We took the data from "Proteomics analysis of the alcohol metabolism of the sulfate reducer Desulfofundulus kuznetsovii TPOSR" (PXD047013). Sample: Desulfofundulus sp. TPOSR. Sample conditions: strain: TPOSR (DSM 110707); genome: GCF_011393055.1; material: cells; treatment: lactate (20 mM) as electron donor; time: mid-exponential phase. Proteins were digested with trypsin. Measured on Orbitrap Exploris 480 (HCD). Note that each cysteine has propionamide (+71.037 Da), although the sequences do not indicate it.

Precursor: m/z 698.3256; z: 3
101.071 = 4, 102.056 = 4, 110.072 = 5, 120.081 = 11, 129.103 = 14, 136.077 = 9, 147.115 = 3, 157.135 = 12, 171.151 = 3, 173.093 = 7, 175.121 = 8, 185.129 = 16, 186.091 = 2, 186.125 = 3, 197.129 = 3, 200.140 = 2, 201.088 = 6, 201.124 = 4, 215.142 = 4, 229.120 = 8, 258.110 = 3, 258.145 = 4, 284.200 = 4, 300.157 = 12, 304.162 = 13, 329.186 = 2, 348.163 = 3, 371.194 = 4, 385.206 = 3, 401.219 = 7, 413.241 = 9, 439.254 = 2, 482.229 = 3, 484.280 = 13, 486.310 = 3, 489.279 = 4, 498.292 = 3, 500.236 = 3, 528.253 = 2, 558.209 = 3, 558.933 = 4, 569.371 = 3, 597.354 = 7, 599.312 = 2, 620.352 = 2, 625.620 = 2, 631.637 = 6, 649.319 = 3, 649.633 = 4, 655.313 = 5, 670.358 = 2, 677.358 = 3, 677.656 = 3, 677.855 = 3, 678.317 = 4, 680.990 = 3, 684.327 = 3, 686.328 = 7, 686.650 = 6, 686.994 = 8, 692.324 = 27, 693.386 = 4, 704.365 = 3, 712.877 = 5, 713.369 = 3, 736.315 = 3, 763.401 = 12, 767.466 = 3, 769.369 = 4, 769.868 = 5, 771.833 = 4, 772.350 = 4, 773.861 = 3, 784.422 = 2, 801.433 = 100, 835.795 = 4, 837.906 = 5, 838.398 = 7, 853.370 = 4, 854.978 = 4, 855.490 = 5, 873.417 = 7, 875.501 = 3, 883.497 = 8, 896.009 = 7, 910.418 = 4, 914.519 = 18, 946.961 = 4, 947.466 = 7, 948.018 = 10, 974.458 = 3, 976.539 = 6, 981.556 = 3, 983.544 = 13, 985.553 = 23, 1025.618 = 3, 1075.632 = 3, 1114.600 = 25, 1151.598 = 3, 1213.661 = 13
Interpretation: EAFAHTAAYDTAIAAYLQK plus a calcium ion in place of two protons (+37.947 Da), site not determined
ID confidence: toss-up, 40%
Precursor neutral mass: 2091.955 Da
What each peak is: 101.07 [immonium Q], 102.06 [a1], 110.07 [immonium H], 120.08 [immonium F], 129.10 [y1-H2O], 136.08 [immonium Y], 147.12 [y1], 173.09 [a2], 201.09 [b2], 258.15 [y2-NH3], 348.16 [b3], 439.25 [y8^2], 558.21 [b10^2], 631.64 [y17^3], 655.31 [y18^3], 692.32 [precursor-H2O^3], 693.39 [y6], 736.32 [b14^2], 769.37 [y14^2], 769.87 [y14^2 iso1], 771.83 [b15^2], 837.91 [y15^2], 853.37 [b16^2], 873.42 [y16^2], 946.96 [y17^2], 947.47 [y17^2 iso1]